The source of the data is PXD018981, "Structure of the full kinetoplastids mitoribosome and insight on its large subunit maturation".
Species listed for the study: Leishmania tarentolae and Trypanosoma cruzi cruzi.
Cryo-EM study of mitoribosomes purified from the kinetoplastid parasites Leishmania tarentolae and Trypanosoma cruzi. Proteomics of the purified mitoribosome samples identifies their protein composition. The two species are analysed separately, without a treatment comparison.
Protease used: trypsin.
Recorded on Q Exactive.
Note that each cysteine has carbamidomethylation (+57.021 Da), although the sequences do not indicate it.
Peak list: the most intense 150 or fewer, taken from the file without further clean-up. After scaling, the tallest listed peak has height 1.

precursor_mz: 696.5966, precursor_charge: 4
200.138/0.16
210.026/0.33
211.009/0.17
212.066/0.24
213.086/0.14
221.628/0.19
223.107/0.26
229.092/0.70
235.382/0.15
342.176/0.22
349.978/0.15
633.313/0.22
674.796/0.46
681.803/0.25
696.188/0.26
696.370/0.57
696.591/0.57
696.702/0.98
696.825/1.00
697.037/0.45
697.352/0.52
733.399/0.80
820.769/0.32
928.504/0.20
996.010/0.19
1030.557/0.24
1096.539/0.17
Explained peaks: b2-17 (212.066), b2 (229.092), b3 (342.176), b12-18^2+ (681.803), prec^4+ (696.591), y10 (1030.557), y20^2+ (1096.539)
Ranked matches:
1) NNISYMADVERSMKNPTVPGLMSTK - tentative
Observed mass: 2782.357 Da